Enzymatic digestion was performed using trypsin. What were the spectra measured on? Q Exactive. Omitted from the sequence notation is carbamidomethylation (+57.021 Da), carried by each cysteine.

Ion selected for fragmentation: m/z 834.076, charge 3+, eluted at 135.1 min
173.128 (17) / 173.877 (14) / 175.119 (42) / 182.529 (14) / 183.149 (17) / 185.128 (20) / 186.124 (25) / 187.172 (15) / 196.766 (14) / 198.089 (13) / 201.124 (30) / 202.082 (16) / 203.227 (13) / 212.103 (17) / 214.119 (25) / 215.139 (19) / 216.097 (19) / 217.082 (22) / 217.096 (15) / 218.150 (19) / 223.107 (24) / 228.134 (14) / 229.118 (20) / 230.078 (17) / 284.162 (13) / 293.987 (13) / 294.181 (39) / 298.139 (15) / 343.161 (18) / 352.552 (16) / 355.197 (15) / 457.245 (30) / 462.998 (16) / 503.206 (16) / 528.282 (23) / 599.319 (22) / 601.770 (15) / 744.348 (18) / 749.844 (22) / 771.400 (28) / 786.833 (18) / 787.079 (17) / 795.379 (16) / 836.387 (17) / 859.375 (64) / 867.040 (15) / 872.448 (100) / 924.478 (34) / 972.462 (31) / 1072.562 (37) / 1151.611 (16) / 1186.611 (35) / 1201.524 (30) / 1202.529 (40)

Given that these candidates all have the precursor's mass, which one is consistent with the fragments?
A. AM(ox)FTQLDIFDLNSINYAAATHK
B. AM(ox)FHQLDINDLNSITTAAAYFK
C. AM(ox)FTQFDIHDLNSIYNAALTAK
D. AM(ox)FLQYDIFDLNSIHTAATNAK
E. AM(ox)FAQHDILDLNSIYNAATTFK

Answer: B, AM(ox)FHQLDINDLNSITTAAAYFK. A count of matched b and y ions gives 0 for A, 13 for B, 1 for C, 1 for D and 2 for E.

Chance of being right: 0.99
Fragment matches:
- AAA internal, 214.119
- y_2+, 294.181
- DIN internal, 343.161
- y_3+, 457.245
- b_4+, 503.206
- y_4+, 528.282
- y_5+, 599.319
- b_6+, 744.348
- b_13-NH3++, 749.844
- y_7+, 771.400
- b_7-CH4SO+, 795.379
- b_7+, 859.375
- y_8+, 872.448
- b_8+, 972.462
- y_10+, 1072.562
- y_11+, 1186.611
- b_10+, 1201.524
- b_10+ iso1, 1202.529